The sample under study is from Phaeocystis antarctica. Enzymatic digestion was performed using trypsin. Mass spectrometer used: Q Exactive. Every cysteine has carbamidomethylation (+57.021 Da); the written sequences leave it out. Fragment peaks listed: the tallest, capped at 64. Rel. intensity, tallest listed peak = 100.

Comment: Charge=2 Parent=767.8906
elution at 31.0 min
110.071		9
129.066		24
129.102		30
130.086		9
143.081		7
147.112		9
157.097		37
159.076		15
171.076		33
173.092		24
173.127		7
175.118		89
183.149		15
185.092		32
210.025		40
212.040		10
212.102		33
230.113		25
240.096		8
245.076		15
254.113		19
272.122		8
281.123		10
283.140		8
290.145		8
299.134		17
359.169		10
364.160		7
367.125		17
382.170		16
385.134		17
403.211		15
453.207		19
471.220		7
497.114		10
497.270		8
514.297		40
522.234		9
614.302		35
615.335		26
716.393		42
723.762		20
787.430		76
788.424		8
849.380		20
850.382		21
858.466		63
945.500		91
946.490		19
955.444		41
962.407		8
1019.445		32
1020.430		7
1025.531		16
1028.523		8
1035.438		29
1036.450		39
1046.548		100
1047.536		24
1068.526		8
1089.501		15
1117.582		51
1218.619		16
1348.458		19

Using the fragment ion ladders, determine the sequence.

The precursor appears at m/z 767.8906 with charge 2+; its neutral mass is 1533.767 Da.

Starting from water plus a proton (19.018), the y series reads from the C-terminus:
y1 175.118: +156.100 = R
y? 514.297: +339.179 = a stretch of undetermined residues
y? 716.393: +202.096 = possibly A + M, or T + T (order not shown)
y? 787.430: +71.037 = A
y? 858.466: +71.036 = A
y? 945.500: +87.034 = S
y? 1046.548: +101.048 = T
y? 1117.582: +71.034 = A
y? 1218.619: +101.037 = T
Subtracting the last y ion from MH+: 316.15 = a stretch of undetermined residues

b fragments, read from the N-terminus, starting with one proton (1.007):
b? 129.066: +128.059 = possibly Q, or A + G (order not shown)
b? 230.113: +101.047 = T

Given the precursor mass, the b ion at 230.113 and the y ion at 1218.619 break bonds that are 87.05 apart: S

Partial sequence: (128.059 Da)TSTATSAA(202.096 Da)(339.179 Da)R.

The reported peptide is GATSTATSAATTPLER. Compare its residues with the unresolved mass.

- GA: calculated 128.059, observed 128.059
- TT: calculated 202.095, observed 202.096
- PLE: calculated 339.179, observed 339.179
Its calculated mass is 1533.763 Da, and the precursor gives 1533.767.

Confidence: 99%
Matched peaks:
175.118: y1+
514.297: y4+
716.393: y6+
787.430: y7+
858.466: y8+
945.500: y9+
1046.548: y10+
1117.582: y11+
1218.619: y12+
129.066: b2+
230.113: b3+
497.270: y4-NH3+
212.102: b3-H2O+
299.134: b4-H2O+
471.220: b6-H2O+
143.081: internal-AA
159.076: internal-SA
173.092: internal-AT